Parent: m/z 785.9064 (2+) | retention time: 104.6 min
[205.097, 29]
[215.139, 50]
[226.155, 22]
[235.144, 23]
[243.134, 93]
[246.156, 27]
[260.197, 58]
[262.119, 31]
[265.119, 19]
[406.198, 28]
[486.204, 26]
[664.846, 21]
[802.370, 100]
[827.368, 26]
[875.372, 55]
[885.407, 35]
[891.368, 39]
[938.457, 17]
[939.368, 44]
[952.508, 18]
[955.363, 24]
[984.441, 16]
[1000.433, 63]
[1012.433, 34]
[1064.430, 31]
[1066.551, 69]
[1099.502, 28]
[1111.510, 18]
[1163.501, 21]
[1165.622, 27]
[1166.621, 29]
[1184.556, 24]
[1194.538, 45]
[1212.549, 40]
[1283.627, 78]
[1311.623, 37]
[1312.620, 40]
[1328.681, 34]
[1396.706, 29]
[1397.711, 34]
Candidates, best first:
* IEYVNGANEVTVLK with a sodium ion in place of a proton (+21.982 Da); the site is not settled (highly likely)
Peak labels: a2 at 215.14, b2 at 243.13, y2 at 260.20, b3 at 406.20, y12++ at 664.85, y9 at 952.51, a9 at 984.44, b9 at 1012.43, y10 at 1066.55, b10 at 1111.51, y11 at 1165.62, y11 M+1 at 1166.62, a11 at 1184.56, b11-H2O at 1194.54, b11 at 1212.55, a12 at 1283.63, b12 at 1311.62, b12 M+1 at 1312.62, y12 at 1328.68

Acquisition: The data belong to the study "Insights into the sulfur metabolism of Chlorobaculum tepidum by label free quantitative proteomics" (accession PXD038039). In terms of species, the sample is from Chlorobaculum tepidum TLS. Sample details: material: whole cell lysate; time: 40 hours post incubation. Proteins were cut into peptides with trypsin. Fragmented using HCD.